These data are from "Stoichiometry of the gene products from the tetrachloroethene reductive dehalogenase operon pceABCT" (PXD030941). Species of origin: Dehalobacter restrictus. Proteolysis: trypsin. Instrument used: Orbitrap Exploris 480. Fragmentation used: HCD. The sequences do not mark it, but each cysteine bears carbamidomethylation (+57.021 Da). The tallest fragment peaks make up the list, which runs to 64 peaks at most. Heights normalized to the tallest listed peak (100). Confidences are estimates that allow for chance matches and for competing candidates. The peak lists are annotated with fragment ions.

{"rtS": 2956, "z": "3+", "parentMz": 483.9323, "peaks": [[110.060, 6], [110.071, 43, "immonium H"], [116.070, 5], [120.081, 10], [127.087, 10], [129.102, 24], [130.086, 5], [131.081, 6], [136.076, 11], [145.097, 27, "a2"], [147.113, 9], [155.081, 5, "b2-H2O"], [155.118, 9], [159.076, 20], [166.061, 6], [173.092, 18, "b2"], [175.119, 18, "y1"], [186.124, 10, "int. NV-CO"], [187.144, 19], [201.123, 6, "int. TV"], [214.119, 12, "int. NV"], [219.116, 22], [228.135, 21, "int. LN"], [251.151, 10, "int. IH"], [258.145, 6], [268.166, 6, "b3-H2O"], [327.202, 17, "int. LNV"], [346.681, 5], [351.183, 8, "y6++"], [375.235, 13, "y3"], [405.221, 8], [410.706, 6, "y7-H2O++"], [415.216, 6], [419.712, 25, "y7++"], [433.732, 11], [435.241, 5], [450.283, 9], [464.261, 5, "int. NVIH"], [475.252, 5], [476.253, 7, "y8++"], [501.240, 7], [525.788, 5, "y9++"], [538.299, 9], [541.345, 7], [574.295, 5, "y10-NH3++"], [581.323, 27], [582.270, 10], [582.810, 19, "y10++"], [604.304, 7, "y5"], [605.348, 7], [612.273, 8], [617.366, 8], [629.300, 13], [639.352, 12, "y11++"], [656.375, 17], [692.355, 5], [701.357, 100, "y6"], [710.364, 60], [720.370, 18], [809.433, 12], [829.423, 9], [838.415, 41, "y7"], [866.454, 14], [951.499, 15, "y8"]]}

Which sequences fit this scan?
ATLNVIHPNDTVR
Estimated probability: 99%

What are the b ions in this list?
b2.

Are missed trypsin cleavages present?
There are none.

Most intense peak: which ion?
m/z 701.357, ion y6, the last 6 residues (PNDTVR), charge 1+.

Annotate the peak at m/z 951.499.
At m/z 951.499: y8, corresponding to the last 8 residues (IHPNDTVR), charge 1+.